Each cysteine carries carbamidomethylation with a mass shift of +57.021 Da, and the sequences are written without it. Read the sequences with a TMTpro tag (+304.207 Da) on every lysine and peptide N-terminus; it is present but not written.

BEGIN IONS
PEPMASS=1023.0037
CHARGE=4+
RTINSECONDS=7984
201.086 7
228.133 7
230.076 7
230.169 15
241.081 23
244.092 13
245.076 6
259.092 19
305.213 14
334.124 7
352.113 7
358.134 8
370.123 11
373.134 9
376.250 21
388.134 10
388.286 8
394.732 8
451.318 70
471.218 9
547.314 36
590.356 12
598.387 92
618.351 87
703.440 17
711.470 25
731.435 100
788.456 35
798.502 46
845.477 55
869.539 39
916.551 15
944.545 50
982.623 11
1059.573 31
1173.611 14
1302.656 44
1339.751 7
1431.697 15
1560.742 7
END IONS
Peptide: AGNALGGVDNEEEEELGDEAMMALDQNLASLFK, 0.99
Mods: only the fixed ones
Elemental formula: C161[13C]14H280N40[15N]4O63S2
Error: +0.1 ppm
Matched intensity: 96%
Bonds covered: 19 of 32
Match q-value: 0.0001
Protein's organism: Mus musculus
Measured neutral mass: 4087.986 Da
Order not shown by the fragments: G2-N3, E14-L24, D25-N27
Fragment annotation:
731.435,b5+
598.387,y2+
618.351,b4+
451.318,y1+
845.477,b7+
944.545,b8+
798.502,y4+
1302.656,b11+
869.539,y5+
547.314,b3+
788.456,b6+
1059.573,b9+
711.470,y3+
241.081,internal-EE-H2O
376.250,b1+
259.092,internal-EE
703.440,a5+
916.551,a8+
1431.697,b12+
305.213,cleaved tag
1173.611,b10+
244.092,internal-NE
590.356,a4+
982.623,y6+
370.123,internal-EEE-H2O
388.134,internal-EEE
373.134,internal-NEE
471.218,internal-LDQN
358.134,internal-DQN
1560.742,b13+
201.086,internal-EA
334.124,internal-AMM
1339.751,y9+
230.076,internal-DN
228.133,internal-NL
245.076,internal-DE

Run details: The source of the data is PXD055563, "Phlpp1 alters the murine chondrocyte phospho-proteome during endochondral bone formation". The biological source of the sample is Mus musculus. The peptides result from digestion with trypsin. The experiment used Orbitrap Fusion Lumos as its mass spectrometer.